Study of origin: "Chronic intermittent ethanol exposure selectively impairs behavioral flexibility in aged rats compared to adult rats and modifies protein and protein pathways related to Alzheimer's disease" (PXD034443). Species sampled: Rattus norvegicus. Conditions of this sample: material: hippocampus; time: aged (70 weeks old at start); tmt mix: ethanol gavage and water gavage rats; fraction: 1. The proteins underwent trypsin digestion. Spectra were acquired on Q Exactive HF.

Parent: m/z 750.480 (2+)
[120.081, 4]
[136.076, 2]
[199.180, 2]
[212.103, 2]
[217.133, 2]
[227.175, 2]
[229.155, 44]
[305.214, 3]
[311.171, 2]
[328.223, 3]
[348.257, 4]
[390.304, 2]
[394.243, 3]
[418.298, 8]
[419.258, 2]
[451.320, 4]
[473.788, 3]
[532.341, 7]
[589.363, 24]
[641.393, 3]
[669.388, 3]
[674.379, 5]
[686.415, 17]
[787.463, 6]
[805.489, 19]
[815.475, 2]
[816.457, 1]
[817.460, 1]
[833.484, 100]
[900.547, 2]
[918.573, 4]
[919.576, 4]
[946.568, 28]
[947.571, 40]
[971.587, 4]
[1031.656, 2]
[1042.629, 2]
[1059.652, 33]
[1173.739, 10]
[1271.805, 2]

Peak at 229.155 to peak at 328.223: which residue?
The separation is 99.068, consistent with valine (V) at residue mass 99.068.

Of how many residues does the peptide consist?
Peptide length = 11 residues.

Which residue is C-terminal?
L/I (leucine or isoleucine).

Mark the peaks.
mz,ion
833.484,b5
229.155,y2
1059.652,b7
946.568,b6
589.363,b3
805.489,a5
686.415,b4
418.298,b1
532.341,b2
919.576,a6 13C
120.081,immonium F
918.573,a6
669.388,b4-NH3
328.223,y3
305.214,whole tag
1031.656,a7
1271.805,b9
815.475,b5-H2O
227.175,internal LI
390.304,a1
199.180,internal LI-CO
1042.629,b7-NH3
816.457,b5-NH3
817.460,b5-NH3 13C

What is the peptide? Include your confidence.
(+304.21)-INGPFLIIVPL (99%)